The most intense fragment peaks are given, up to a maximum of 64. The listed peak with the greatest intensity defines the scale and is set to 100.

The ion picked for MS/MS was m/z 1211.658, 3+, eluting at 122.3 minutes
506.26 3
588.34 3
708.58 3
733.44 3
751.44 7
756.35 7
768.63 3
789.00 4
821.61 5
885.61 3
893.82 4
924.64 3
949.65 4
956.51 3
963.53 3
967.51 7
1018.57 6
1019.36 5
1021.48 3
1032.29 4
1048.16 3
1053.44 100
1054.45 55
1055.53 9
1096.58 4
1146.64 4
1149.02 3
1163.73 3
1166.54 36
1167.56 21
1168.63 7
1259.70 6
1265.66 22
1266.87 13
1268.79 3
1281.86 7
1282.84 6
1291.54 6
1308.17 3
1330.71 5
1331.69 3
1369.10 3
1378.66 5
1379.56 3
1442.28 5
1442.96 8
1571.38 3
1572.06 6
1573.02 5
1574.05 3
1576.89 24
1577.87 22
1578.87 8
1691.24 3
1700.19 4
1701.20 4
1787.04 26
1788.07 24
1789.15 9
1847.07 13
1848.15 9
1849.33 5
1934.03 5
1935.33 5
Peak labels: 733.44 b7-18 | 751.44 b7 | 756.35 y6 | 789.00 y14^2+ | 956.51 y8 | 963.53 b18-18^2+ | 967.51 y17^2+ | 1018.57 b10 | 1053.44 y9 | 1054.45 y9 isotope | 1146.64 b11 | 1166.54 y10 | 1167.56 y10 isotope | 1259.70 b12 | 1265.66 y11 | 1281.86 b24-18^2+ | 1308.17 y23^2+ | 1330.71 b13 | 1331.69 b13 isotope | 1378.66 y12 | 1379.56 y12 isotope | 1571.38 y29^2+ | 1572.06 b15 | 1573.02 b15 isotope | 1576.89 y14 | 1577.87 y14 isotope | 1787.04 y16 | 1788.07 y16 isotope | 1847.07 b17 | 1848.15 b17 isotope | 1934.03 y17
Hits: {"YKTVSATPAVQLAQIQFPLPTLVIPAESTTYRE": "99%"}
Modified residues: none
Molecular formula: C167H266N40O50
Monoisotopic mass: 3631.9501 Da
Intensity explained: 74%
Bonds covered: 16 of 32
Protein match: Probable ATP-citrate synthase subunit 2 (SPAC22A12.16, O13907)
Residues: 30-62
Taxon: Schizosaccharomyces pombe
Neutral mass: 3631.952 Da
Residues whose order the peaks leave open: Y1-V4, S5-T7, P8-V10, Q14-I15, P18-L19, P20-T21, A26-E27, S28-E33

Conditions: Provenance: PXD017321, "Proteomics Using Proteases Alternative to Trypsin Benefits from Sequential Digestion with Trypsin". Sample: Schizosaccharomyces pombe OY26. Sample conditions: strain: oy26; material: whole cell lysate; extract: in-gel digest with GluC. Peptides were generated by digestion with Glu-C. Recorded with CID fragmentation (instrument: LTQ Orbitrap Elite). Low-resolution MS/MS; allow 0.5 m/z on fragment masses.